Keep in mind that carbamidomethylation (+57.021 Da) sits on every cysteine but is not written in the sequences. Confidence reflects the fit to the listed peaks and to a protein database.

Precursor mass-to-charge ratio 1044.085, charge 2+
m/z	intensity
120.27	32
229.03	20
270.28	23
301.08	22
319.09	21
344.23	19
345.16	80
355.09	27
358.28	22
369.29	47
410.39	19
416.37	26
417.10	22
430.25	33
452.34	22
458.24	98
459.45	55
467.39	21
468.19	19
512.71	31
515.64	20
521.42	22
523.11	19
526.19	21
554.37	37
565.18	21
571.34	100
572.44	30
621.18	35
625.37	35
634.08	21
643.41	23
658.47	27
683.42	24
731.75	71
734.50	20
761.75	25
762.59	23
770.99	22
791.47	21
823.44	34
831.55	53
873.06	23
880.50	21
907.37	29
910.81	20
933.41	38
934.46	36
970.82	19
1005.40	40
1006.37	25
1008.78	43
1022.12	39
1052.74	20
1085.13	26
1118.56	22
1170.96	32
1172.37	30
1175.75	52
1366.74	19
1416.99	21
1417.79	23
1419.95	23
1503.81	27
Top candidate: VAVVTGGSAGIGLATAQLFAQR
Match probability: 90%
Molecular formula: C92H155N27O28
Calculated mass: 2086.1535 Da
Matched intensity: 19%
Bond coverage: 8 of 21
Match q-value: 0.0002
Precursor neutral mass: 2086.155 Da
Marked peaks: 120.27 imm(F), 270.28 b3, 369.29 b4, 452.34 b5-H2O, 521.42 y4, 643.41 a8, 1005.40 y9, 1006.37 y9+i, 1118.56 y10, 1175.75 y11, 1416.99 y14, 1417.79 y14+i, 1503.81 y15

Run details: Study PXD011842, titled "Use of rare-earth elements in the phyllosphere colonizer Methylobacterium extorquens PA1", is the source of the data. The analysed material came from Methylorubrum extorquens PA1. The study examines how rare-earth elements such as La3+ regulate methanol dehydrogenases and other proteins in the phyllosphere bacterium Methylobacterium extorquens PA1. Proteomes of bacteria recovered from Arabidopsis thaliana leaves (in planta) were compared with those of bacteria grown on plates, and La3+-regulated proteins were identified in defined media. Conditions of this sample: strain: PA1; material: bacterial cells; setting: in planta (Arabidopsis thaliana phyllosphere). Protein digestion was performed with trypsin. MS/MS on Orbitrap Fusion, fragmentation by HCD. Fragment masses are of low resolution, good to about 0.5 m/z.